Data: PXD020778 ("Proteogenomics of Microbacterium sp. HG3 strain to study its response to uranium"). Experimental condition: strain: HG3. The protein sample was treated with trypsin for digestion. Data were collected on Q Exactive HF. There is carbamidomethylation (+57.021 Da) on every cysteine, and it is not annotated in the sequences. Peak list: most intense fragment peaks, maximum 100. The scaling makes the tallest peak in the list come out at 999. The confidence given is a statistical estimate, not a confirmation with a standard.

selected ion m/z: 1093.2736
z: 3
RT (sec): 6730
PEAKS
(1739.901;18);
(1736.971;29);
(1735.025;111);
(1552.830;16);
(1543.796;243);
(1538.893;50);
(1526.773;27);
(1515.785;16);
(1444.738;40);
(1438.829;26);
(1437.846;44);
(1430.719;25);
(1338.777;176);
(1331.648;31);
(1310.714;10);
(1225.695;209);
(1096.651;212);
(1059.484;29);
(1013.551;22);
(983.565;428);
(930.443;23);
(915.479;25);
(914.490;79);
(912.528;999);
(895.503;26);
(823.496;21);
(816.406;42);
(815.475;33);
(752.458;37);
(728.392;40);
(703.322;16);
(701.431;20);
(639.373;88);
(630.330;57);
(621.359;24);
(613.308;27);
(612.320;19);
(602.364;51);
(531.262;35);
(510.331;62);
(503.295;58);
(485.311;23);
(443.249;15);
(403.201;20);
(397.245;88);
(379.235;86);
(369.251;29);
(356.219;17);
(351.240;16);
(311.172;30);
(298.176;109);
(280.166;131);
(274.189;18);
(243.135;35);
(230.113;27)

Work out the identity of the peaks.
274.189  y2
503.295  y4
602.364  y5
701.431  y6
815.475  y7
912.528  y8
983.565  y9
1096.651  y10
1225.695  y11
1338.777  y12
1437.846  y13
1538.893  y14
1735.025  y16
403.201  b4
531.262  b5
630.330  b6
816.406  b7
930.443  b8
1059.484  b9
1331.648  b12
1444.738  b13
1543.796  b14
895.503  y8-NH3
612.320  b6-H2O
613.308  b6-NH3
1526.773  b14-NH3
230.113  internal-TQ
243.135  internal-IE
280.166  internal-PVT-H2O
298.176  internal-PVT
311.172  internal-PNV
356.219  internal-IEL
397.245  internal-VPVT
443.249  internal-TVIE
510.331  internal-PVTVI
639.373  internal-PVTVIE

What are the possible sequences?
LGMTQVWNESGKLVPVTVIELAPNVVTQVR
Match confidence: 99%

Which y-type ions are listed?
y2, y4, y5, y6, y7, y8, y9, y10, y11, y12, y13, y14 and y16.